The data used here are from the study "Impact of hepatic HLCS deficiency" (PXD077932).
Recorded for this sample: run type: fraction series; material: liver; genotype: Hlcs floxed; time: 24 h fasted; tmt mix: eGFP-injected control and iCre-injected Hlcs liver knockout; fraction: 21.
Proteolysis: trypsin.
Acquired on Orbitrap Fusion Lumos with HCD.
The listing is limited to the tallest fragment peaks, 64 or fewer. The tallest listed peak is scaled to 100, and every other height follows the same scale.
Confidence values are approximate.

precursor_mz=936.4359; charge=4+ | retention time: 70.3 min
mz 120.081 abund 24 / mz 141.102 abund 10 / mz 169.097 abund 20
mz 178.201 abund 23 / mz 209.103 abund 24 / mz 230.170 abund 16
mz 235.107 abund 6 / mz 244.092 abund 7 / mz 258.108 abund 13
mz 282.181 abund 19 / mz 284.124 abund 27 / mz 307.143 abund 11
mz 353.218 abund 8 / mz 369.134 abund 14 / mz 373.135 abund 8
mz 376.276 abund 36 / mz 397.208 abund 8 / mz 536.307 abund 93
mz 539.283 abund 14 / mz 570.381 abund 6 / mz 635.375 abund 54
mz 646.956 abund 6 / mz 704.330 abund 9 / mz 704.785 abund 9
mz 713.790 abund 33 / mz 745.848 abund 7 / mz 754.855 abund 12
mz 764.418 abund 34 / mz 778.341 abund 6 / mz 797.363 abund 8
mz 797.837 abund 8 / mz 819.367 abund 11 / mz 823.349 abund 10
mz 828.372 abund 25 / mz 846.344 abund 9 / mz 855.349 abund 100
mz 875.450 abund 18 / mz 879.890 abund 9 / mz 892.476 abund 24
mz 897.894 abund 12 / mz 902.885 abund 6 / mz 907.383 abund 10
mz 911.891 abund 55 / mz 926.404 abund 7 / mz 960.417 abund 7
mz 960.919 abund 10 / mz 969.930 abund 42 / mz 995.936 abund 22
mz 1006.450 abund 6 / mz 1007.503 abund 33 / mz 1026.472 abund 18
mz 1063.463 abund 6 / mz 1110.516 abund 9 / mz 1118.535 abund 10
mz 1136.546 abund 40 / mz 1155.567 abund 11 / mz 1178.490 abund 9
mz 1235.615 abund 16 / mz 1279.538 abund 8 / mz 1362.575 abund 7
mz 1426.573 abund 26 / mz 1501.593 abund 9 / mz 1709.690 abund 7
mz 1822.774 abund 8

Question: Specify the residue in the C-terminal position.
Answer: Residue: lysine (K).

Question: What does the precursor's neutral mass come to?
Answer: Take the m/z, subtract 1.00728, multiply what remains by 4, and you get 3741.714 Da.

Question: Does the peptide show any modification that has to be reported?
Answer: Modified: yes (carbamidomethylation on C3, oxidation on M12, carbamidomethylation on C30 and a TMT 6/10/11-plex tag on K31).

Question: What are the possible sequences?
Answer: AHC[Carbamidomethyl]LSEVEHDTM[Oxidation]PADLPAIAADFVEDQEVC[Carbamidomethyl]K[TMT6plex] [99%]

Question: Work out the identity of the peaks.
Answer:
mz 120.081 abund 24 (imm. F) / mz 141.102 abund 10 (internal-PA-CO) / mz 169.097 abund 20 (internal-PA)
mz 178.201 abund 23 (n/a) / mz 209.103 abund 24 (b2) / mz 230.170 abund 16 (intact tag)
mz 235.107 abund 6 (n/a) / mz 244.092 abund 7 (internal-DQ) / mz 258.108 abund 13 (internal-QE)
mz 282.181 abund 19 (internal-LPA) / mz 284.124 abund 27 (internal-PAD) / mz 307.143 abund 11 (n/a)
mz 353.218 abund 8 (internal-PAIA) / mz 369.134 abund 14 (b3) / mz 373.135 abund 8 (internal-EDQ)
mz 376.276 abund 36 (y1) / mz 397.208 abund 8 (internal-PADL) / mz 536.307 abund 93 (y2)
mz 539.283 abund 14 (internal-PAIAAD) / mz 570.381 abund 6 (n/a) / mz 635.375 abund 54 (y3)
mz 646.956 abund 6 (n/a) / mz 704.330 abund 9 (n/a) / mz 704.785 abund 9 (b12-H2O++)
mz 713.790 abund 33 (b12++) / mz 745.848 abund 7 (n/a) / mz 754.855 abund 12 (n/a)
mz 764.418 abund 34 (y4) / mz 778.341 abund 6 (n/a) / mz 797.363 abund 8 (b7)
mz 797.837 abund 8 (b14++) / mz 819.367 abund 11 (n/a) / mz 823.349 abund 10 (n/a)
mz 828.372 abund 25 (n/a) / mz 846.344 abund 9 (b15-H2O++) / mz 855.349 abund 100 (b15++)
mz 875.450 abund 18 (y5-NH3) / mz 879.890 abund 9 (n/a) / mz 892.476 abund 24 (y5)
mz 897.894 abund 12 (n/a) / mz 902.885 abund 6 (b16-H2O++) / mz 907.383 abund 10 (n/a)
mz 911.891 abund 55 (b16++) / mz 926.404 abund 7 (b8) / mz 960.417 abund 7 (b17++)
mz 960.919 abund 10 (b17++ isotope) / mz 969.930 abund 42 (n/a) / mz 995.936 abund 22 (b18++)
mz 1006.450 abund 6 (n/a) / mz 1007.503 abund 33 (y6) / mz 1026.472 abund 18 (n/a)
mz 1063.463 abund 6 (b9) / mz 1110.516 abund 9 (n/a) / mz 1118.535 abund 10 (y7-H2O)
mz 1136.546 abund 40 (y7) / mz 1155.567 abund 11 (n/a) / mz 1178.490 abund 9 (b10)
mz 1235.615 abund 16 (y8) / mz 1279.538 abund 8 (b11) / mz 1362.575 abund 7 (b12-CH4SO)
mz 1426.573 abund 26 (b12) / mz 1501.593 abund 9 (n/a) / mz 1709.690 abund 7 (b15)
mz 1822.774 abund 8 (b16)

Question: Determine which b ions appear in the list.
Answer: b2, b3, b7, b8, b9, b10, b11, b12, b14, b15, b16, b17 and b18.

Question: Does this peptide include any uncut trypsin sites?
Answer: No.

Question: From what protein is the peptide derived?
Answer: Albumin (Alb, P07724), residues 311 to 341.

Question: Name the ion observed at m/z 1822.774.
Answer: The identity of the m/z 1822.774 peak is b16: the first 16 residues (AHCLSEVEHDTMPADL), charge 1+.